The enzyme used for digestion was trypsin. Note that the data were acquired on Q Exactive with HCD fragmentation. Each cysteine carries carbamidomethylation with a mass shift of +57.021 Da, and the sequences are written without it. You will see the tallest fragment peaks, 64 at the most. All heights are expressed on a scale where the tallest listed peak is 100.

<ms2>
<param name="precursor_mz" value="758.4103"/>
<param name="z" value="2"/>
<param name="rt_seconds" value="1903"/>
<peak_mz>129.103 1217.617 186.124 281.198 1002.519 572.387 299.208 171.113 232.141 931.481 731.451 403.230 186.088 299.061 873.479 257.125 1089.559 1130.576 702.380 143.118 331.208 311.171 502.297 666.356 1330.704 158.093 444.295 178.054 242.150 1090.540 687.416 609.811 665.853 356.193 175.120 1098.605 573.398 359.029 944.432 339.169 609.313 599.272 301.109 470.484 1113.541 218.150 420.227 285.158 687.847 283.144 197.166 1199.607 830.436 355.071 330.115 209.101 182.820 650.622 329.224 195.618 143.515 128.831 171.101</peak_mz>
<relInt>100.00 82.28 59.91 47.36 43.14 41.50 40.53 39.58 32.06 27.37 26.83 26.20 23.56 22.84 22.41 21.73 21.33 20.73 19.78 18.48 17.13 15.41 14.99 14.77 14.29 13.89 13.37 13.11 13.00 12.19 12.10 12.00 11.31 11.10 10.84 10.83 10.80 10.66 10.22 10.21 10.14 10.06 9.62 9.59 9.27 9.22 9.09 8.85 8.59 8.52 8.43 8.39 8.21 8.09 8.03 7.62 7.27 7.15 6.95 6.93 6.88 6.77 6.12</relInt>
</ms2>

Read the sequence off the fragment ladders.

Precursor m/z = 758.4103, charge = 2+, neutral mass = 1514.806 Da.

y-ion ladder, read starting at the C-terminus, from H2O plus a proton (19.018):
y1 175.120: +156.102 = R
y2 232.141: +57.021 = G
y3 331.208: +99.067 = V
y4 444.295: +113.087 = L/I
y5 572.387: +128.092 = K
y6 687.416: +115.029 = D
y 873.479: +186.063 = perhaps W, or A + D, or E + G (order unknown)
y 1002.519: +129.040 = E
y 1130.576: +128.057 = Q
y 1217.617: +87.041 = S
y 1330.704: +113.087 = L/I
Between the last y ion and the whole peptide (MH+): 185.11 = perhaps G + K (order unknown)

b ions, from the N-terminus, starting at a proton (1.007):
b2 186.124: +185.117 = perhaps G + K (order unknown)
b3 299.208: +113.084 = L/I
b 944.432: +645.224 = an unresolved gap

Reading, N- to C-terminus: <gap 185.117>LSQE<gap 186.063>DKLVGR (unresolved stretches are given as masses). L stands for leucine or isoleucine, which have the same mass.

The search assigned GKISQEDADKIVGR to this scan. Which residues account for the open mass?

Gap 185.117 -> GK (185.116)
Gap 186.063 -> DA (186.064)
Whole peptide: calculated 1514.805 Da, measured 1514.806.

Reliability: very strong
Ions assigned: y1 = 175.120, y2 = 232.141, y3 = 331.208, y4 = 444.295, y5 = 572.387, y6 = 687.416, y8 = 873.479, y9 = 1002.519, y10 = 1130.576, y11 = 1217.617, y11^2 = 609.313, y12 = 1330.704, y12^2 = 665.853, b2 = 186.124, b3 = 299.208, b9 = 944.432, y1-NH3 = 158.093, y11-H2O = 1199.607, b3-H2O = 281.198, y11^2+i = 609.811, y12^2+i = 666.356